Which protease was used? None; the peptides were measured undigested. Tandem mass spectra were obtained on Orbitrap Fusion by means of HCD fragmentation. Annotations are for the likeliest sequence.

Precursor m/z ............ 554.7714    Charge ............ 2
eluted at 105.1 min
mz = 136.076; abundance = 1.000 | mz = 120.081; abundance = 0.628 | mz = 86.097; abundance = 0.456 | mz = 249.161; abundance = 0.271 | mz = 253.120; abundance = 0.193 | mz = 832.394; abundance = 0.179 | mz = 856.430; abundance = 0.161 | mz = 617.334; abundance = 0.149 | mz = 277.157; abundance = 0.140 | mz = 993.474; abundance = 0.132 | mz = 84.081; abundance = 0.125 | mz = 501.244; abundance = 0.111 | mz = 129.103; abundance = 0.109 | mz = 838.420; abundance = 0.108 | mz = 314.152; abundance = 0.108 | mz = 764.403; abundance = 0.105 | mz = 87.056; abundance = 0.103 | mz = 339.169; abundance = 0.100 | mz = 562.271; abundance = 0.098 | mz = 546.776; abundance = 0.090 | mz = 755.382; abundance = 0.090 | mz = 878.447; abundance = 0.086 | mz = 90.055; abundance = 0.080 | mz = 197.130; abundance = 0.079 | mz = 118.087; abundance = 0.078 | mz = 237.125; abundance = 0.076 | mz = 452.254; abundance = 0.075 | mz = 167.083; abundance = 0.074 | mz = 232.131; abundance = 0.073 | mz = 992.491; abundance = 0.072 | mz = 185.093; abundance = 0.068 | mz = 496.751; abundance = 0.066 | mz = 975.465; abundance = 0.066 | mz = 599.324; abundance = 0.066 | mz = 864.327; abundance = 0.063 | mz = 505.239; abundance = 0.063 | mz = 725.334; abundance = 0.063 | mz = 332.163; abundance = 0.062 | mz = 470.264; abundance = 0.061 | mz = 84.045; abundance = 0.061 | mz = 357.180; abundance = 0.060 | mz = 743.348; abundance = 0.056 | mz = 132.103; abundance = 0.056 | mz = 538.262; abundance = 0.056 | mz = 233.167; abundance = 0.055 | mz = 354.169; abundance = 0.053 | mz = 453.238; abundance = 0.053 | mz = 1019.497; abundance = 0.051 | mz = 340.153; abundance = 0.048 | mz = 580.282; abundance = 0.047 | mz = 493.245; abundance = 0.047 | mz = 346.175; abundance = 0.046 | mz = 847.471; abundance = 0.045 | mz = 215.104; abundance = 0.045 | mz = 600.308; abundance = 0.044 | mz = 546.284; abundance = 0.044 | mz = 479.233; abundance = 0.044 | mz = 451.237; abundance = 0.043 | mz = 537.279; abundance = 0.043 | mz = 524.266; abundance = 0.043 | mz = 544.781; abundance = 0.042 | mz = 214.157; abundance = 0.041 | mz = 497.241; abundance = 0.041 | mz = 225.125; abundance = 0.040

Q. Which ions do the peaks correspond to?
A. y1 +A at 90.055 | y2 +Y at 253.120 | y3 +T at 354.169 | y7 at 832.394 | b2 +YL at 277.157 | b6 at 755.382 | b7 +T at 856.430 | b8 +Y at 1019.497 | b7-H2O at 838.420 | a2 at 249.161 | int. PS-H2O at 167.083 | int. PS at 185.093 | int. PSF-H2O at 314.152 | int. PSF at 332.163 | int. PSFF at 479.233 | int. PSFFT at 580.282 | int. PSFFTY at 743.348 | L/I immonium at 86.097 | F immonium at 120.081 | Y immonium at 136.076

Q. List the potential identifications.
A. YLPSFFTYA
Assignment confidence: firm, 99%
Likely interfering peptide: QLDLFFNNV, charge 2, m/z 555.29; its peaks: y1 at 118.087 | y2 at 232.131 | y3 at 346.175 | b3 at 357.180 | b4 at 470.264 | y4 at 493.245 | b5 at 617.334 | b6 at 764.403 | b7 at 878.447 | b8 at 992.491